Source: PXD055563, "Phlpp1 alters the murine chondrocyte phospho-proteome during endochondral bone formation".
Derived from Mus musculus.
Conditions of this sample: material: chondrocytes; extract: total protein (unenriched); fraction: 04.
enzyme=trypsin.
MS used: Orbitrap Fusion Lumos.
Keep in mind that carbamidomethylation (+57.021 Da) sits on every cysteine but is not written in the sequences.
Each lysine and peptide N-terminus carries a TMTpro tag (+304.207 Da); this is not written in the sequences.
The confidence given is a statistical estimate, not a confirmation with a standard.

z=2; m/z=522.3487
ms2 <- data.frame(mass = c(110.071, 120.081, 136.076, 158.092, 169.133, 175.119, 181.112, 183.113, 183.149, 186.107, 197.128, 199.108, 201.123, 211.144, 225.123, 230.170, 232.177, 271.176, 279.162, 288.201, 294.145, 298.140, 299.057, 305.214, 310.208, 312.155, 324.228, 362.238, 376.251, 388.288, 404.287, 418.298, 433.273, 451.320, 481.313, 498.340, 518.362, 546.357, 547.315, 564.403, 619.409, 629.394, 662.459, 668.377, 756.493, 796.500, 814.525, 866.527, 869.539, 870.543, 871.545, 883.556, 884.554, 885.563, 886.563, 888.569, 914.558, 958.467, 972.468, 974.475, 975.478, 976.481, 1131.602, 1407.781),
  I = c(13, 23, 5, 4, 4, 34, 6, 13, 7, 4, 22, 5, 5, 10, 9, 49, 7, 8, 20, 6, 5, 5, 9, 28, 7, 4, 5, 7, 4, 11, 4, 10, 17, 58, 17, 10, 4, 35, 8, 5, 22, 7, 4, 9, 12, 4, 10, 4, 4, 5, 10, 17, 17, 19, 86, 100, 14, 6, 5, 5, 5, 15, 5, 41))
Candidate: GALPLLR
Confidence: about even, 60%
Competing matches: AGLIPIR - less likely, 35%
Neutral mass: 1042.683 Da
Fragment annotation (first sequence): b3 at 546.357 | y1 at 175.119 | intact tag at 305.214 | y4-NH3 at 481.313 | b2 at 433.273 | b5 at 756.493 | y4 at 498.340 | y2-NH3 at 271.176 | b1 at 362.238 | y2 at 288.201 | y1-NH3 at 158.092 | a3 at 518.362